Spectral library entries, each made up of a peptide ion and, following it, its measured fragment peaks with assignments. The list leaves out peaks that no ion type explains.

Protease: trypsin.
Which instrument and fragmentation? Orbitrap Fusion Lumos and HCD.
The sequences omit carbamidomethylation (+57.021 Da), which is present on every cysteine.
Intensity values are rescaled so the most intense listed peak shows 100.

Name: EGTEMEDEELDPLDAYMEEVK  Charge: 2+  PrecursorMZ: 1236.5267
129.103: 9 y1-H2O
136.076: 8 Y immonium
147.113: 10 y1
169.061: 9 b2-H2O
187.072: 7 b2
213.087: 10 internal-DP
231.098: 15 internal-TE
233.096: 8 internal-EM-CO
241.082: 7 internal-EE-H2O
245.077: 12 internal-ED
246.182: 14 y2
259.093: 16 internal-EE
261.091: 27 internal-EM
270.109: 24 b3-H2O
288.119: 16 b3
326.171: 31 internal-LDP
356.109: 10 internal-EDE-H2O
357.214: 11 y3-H2O
374.120: 15 internal-EDE
375.224: 9 y3
376.118: 13 internal-MED
390.133: 19 internal-EME
397.209: 22 internal-PLDA
399.152: 52 b4-H2O
417.162: 15 b4
441.199: 9 internal-DPLD
504.267: 20 y4
505.161: 9 internal-EMED
530.193: 16 b5-H2O
548.203: 7 b5
560.273: 16 internal-PLDAY
635.308: 36 y5
659.235: 10 b6-H2O
691.315: 8 internal-PLDAYM
774.263: 8 b7-H2O
798.372: 27 y6
869.409: 40 y7
903.304: 7 b8-H2O
984.435: 20 y8
1194.573: 100 y10
1309.601: 26 y11
1422.688: 13 y12
1551.733: 8 y13
Posterior probability: 0.99

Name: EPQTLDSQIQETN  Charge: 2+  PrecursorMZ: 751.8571
133.061: 47 y1
217.082: 18 y2-NH3
234.109: 87 y2
337.153: 21 b3-H2O
345.142: 22 y3-H2O
359.157: 16 internal-QET
363.152: 34 y3
371.194: 12 internal-IQE
438.201: 27 b4-H2O
473.201: 20 y4-H2O
491.211: 48 y4
551.284: 29 b5-H2O
666.313: 16 b6-H2O
684.323: 12 b6
742.856: 29 parent-H2O 2+
802.362: 17 y7-NH3
881.402: 20 b8-H2O
899.411: 51 b8
916.404: 16 y8-H2O
994.487: 38 b9-H2O
1012.496: 100 b9
1123.535: 15 b10-NH3
1140.552: 57 b10
1251.602: 22 b11-H2O
1269.603: 82 b11
1370.645: 13 b12
Posterior probability: 0.99

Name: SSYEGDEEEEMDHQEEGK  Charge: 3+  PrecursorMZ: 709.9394
129.103: 26 y1-H2O
130.087: 5 y1-NH3
136.076: 100 Y immonium
147.077: 23 a2
147.113: 6 y1
173.056: 5 internal-GD
175.072: 12 b2
204.135: 18 y2
217.082: 4 internal-DE-CO
241.083: 9 internal-EE-H2O
245.077: 8 internal-DE
259.093: 10 internal-EE
265.119: 17 internal-YE-CO
284.089: 7 internal-EGD-H2O
293.114: 13 internal-YE
302.099: 7 internal-EGD
315.167: 8 y3-H2O
320.125: 13 b3-H2O
333.177: 10 y3
462.222: 8 y4
573.254: 7 y5-NH3
590.281: 8 y5
727.339: 22 y6
736.289: 5 y12-H2O 2+
745.293: 5 y12 2+
745.794: 5 y12 2+ isotope
822.314: 5 y14-H2O 2+
831.319: 12 y14 2+
842.366: 15 y7
886.832: 10 y15-H2O 2+
895.839: 9 y15 2+
973.408: 12 y8
1102.447: 14 y9
1213.482: 6 y10-H2O
1231.491: 17 y10
1342.518: 5 y11-H2O
1360.533: 10 y11
Posterior probability: 0.99

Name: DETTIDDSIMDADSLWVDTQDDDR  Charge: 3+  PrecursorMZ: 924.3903
159.077: 6 internal-DA-CO
159.092: 83 W immonium
173.129: 7 internal-SI-CO
175.119: 39 y1
187.072: 7 internal-DA
187.144: 6 internal-TI-CO
201.124: 7 internal-SI
212.103: 7 internal-TQ-H2O
215.139: 6 internal-TI
217.082: 24 a2
230.113: 5 internal-TQ
245.077: 37 b2
247.074: 8 internal-MD
290.146: 41 y2
300.084: 7 internal-DDS-H2O
302.099: 5 internal-DAD
318.094: 7 internal-DDS
328.114: 14 b3-H2O
346.124: 10 b3
405.173: 19 y3
429.162: 34 b4-H2O
431.178: 10 internal-IDDS
433.139: 7 internal-MDAD
447.173: 5 b4
520.203: 13 y4
542.246: 17 b5-H2O
648.257: 9 y5
749.307: 63 y6
846.317: 7 y7-H2O
847.308: 8 y7-NH3
859.331: 10 b8-H2O
864.334: 100 y7
945.388: 8 y8-H2O
963.402: 95 y8
972.415: 10 b9-H2O
1131.465: 7 y9-H2O
1149.481: 80 y9
1262.559: 9 y10
1349.595: 9 y11
1464.620: 6 y12
1650.691: 5 y14
Posterior probability: 0.99